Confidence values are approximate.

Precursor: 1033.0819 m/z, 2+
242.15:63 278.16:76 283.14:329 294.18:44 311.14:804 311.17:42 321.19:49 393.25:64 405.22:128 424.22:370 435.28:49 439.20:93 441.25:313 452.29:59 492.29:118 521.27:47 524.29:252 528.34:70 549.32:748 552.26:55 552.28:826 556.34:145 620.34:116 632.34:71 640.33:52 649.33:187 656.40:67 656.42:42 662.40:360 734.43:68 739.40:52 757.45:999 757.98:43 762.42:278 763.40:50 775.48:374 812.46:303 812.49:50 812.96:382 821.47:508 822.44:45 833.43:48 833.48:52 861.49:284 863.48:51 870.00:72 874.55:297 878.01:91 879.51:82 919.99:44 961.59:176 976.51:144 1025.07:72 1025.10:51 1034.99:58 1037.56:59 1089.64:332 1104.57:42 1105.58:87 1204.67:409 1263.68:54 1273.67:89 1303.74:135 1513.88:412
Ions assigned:
435.28 y3+ +FLR
492.29 y4+ +G
549.32 y5+ +G
662.40 y6+ +I
775.48 y7+ +L
874.55 y8+ +V
961.59 y9+ +S
1303.74 y12+ +ADR
1513.88 y14+ +PL
757.45 y14++
821.47 y15++ +Q
878.01 y16++ +I
311.14 b2+ +FY
424.22 b3+ +I
552.28 b4+ +Q
649.33 b5+ +P
762.42 b6+ +L
1104.57 b9+ +ADR
812.46 y15-H2O++
812.96 y15-NH3++
1273.67 b11-NH3+
283.14 a2+
524.29 a4+
734.43 a6+
242.15 internal IQ
405.22 internal YIQ
452.29 internal IQPL
Ranked matches:
1) FYIQPLADRSVLIGGFLR (prob. 99%)
Modifications: none; Elemental formula: C98H153N25O24; Theoretical neutral mass: 2064.1520 Da; Explained intensity: 71%; Cleavages seen: 12 of 17; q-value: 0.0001

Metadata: The material is from Adineta vaga. Sample details: material: whole animal soluble protein extract. Enzyme: trypsin. The mass spectrometer used for acquisition was timsTOF Pro.